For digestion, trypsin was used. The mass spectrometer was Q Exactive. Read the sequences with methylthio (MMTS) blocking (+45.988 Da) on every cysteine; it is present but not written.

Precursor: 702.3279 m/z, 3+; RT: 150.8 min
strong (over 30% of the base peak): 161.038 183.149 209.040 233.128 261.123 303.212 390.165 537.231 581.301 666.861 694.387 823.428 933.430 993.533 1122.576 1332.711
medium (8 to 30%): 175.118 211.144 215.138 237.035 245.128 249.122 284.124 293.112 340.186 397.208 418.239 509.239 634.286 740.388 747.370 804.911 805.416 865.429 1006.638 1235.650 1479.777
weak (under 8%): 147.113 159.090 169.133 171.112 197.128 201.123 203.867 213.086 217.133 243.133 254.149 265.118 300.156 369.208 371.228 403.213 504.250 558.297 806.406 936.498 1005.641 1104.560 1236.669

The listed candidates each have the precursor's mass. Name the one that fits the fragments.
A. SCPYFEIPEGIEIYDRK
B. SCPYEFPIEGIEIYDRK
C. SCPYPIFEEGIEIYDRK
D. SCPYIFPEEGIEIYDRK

Answer: B
Ion types: b and y; matched: 13 for A, 15 for B, 11 for C and 11 for D.

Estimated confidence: almost certain
Identified fragments:
y1 147.11
y2 303.21
y3 418.24
y4 581.30
y5 694.39
y6 823.43
y8 993.53
y9 1122.58
y10 1235.65
y11 1332.71
y11++ 666.86
y12 1479.78
y12++ 740.39
y13++ 804.91
b2 237.04
y6-H2O 805.42
y6-NH3 806.41
y6-H2O++ 403.21
y9-H2O 1104.56
a2 209.04
internal-GI 171.11
internal-PI-CO 183.15
internal-PI 211.14
internal-IE-CO 215.14
internal-FP-CO 217.13
internal-PY-CO 233.13
internal-IE 243.13
internal-FP 245.13
internal-PY 261.12
internal-YE-CO 265.12
internal-YE 293.11
internal-IEG 300.16
internal-PIE 340.19
internal-PYE 390.17
internal-PIEG 397.21
internal-PYEF 537.23
internal-PYEFP 634.29
internal-PYEFPI 747.37